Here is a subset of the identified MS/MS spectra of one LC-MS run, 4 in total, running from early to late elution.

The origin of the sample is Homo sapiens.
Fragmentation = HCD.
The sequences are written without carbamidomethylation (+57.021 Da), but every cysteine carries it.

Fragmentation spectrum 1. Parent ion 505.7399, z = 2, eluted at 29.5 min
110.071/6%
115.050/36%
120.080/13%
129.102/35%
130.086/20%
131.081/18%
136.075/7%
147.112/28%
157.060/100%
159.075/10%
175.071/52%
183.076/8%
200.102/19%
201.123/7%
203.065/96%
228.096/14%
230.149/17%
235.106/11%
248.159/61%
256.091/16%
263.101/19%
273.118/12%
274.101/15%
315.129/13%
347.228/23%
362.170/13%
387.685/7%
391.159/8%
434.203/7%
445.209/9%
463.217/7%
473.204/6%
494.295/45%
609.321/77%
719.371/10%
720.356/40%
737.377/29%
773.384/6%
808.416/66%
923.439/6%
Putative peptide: SDAQDFVTK
ID confidence: near certain
Lower-ranked matches: none in contention
Mods: none
Share of listed intensity explained: 75%
Residues the ladder does not order: none
Assigned peaks: y1 at 147.112, y2 at 248.159, y3 at 347.228, y4 at 494.295, y5 at 609.321, y6 at 737.377, y7 at 808.416, y8 at 923.439, b2 at 203.065, b3 at 274.101, y1-H2O at 129.102, y1-NH3 at 130.086, y2-H2O at 230.149, y6-H2O at 719.371, y6-NH3 at 720.356, b3-H2O at 256.091, a2 at 175.071, AQ internal at 200.102, VT internal at 201.123, DF-CO internal at 235.106, DF internal at 263.101, DAQ internal at 315.129, DFV internal at 362.170, QDF internal at 391.159, DFVT internal at 463.217, F immonium at 120.080

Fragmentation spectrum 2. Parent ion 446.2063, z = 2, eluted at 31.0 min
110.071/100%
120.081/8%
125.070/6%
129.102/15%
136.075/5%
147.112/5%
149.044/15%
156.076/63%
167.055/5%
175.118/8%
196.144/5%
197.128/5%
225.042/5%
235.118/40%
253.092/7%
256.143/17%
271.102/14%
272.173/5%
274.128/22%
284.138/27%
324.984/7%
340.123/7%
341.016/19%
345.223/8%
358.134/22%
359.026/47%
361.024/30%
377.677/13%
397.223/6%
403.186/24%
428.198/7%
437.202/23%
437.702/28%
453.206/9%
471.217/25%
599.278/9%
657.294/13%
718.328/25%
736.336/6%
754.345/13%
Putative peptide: HPWLSDH
ID confidence: near certain
Lower-ranked matches: none in contention
Mods: none
Share of listed intensity explained: 65%
Residues the ladder does not order: none
Assigned peaks: y1 at 156.076, y2 at 271.102, y3 at 358.134, y4 at 471.217, y5 at 657.294, y6 at 754.345, y6 2+ at 377.677, b2 at 235.118, b6 at 736.336, y2-H2O at 253.092, y3-H2O at 340.123, y4-H2O at 453.206, b3-H2O at 403.186, b6-H2O at 718.328, precursor-H2O 2+ at 437.202, PW-CO internal at 256.143, PW internal at 284.138, PWL internal at 397.223, PWLSD internal at 599.278, H immonium at 110.071

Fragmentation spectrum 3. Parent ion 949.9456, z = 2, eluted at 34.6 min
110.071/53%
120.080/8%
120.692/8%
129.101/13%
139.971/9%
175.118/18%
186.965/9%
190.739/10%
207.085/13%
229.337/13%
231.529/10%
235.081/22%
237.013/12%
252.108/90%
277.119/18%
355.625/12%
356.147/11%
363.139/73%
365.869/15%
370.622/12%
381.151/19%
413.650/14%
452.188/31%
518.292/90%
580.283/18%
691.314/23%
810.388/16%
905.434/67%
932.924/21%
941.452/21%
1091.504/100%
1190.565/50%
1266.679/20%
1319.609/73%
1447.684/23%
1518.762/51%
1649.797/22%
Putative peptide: HNEAKEVWSNADLTER
ID confidence: near certain
Lower-ranked matches: none in contention
Mods: none
Share of listed intensity explained: 73%
Residues the ladder does not order: H1-N2, S9-D12, L13-E15
Assigned peaks: y1 at 175.118, y4 at 518.292, y8 at 905.434, y9 at 1091.504, y10 at 1190.565, y11 at 1319.609, y13 at 1518.762, b2 at 252.108, b3 at 381.151, b4 at 452.188, b5 at 580.283, b12 2+ at 691.314, b2-NH3 at 235.081, b3-H2O at 363.139, precursor-NH3 2+ at 941.452, H immonium at 110.071

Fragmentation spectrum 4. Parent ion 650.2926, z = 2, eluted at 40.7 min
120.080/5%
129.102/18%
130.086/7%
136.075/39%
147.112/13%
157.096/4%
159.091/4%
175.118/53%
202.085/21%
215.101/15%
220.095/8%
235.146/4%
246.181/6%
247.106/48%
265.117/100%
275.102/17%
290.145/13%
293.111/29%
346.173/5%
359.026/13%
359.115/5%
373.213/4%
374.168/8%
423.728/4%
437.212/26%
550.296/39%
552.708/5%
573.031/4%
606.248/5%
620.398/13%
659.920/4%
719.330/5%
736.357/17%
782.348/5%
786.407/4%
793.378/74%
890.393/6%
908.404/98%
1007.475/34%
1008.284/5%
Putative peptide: EYVDGGELFDR
ID confidence: near certain
Lower-ranked matches: none in contention
Mods: none
Share of listed intensity explained: 74%
Residues the ladder does not order: E1-Y2, G6-E7
Assigned peaks: y1 at 175.118, y2 at 290.145, y3 at 437.212, y4 at 550.296, y6 at 736.357, y7 at 793.378, y8 at 908.404, y9 at 1007.475, b2 at 293.111, y6-NH3 at 719.330, y8-H2O at 890.393, b2-H2O at 275.102, b3-H2O at 374.168, a2 at 265.117, VD internal at 215.101, F immonium at 120.080, Y immonium at 136.075